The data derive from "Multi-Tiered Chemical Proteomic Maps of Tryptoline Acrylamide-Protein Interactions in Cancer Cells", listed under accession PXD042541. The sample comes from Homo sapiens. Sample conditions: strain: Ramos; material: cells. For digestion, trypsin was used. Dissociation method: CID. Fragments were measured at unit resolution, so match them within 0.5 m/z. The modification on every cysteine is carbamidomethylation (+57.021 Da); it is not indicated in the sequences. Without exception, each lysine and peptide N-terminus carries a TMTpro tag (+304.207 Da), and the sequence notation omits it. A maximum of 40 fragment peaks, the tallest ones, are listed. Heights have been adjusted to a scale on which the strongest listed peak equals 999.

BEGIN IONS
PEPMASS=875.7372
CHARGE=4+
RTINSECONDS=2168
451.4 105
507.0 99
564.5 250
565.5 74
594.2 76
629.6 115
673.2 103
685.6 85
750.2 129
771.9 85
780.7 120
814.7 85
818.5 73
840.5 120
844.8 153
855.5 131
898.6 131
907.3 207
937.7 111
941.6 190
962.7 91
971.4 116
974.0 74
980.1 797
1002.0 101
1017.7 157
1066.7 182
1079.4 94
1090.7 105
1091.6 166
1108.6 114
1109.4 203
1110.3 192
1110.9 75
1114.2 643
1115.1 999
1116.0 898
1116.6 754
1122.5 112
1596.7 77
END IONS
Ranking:
#1 KQFSSASSQQGQEEKEEDLK (0.99)
Mods: only the fixed ones | Molecular formula: C126[13C]28H251N31[15N]8O51 | Precursor mass error: +7.1 ppm | Explained intensity: 28% | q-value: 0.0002 | Protein: Translation initiation factor eIF2B subunit gamma (EIF2B3, Q9NR50) | Location: 235-254 | Taxon: Homo sapiens
Ion assignments: {"y1": 451.4, "b3^2": 507.0, "y2": 564.5, "y2 iso1": 565.5, "b5^2": 594.2, "b6^2": 629.6, "b7^2": 673.2, "y6^2": 685.6, "y7^2": 750.2, "b9^2": 780.7, "y8^2": 814.7, "b10^2": 844.8, "b15^3": 855.5, "y10^2": 907.3, "y5": 937.7, "b17^3": 941.6, "y11^2": 971.4, "b13^2": 1002.0, "y14^2": 1122.5}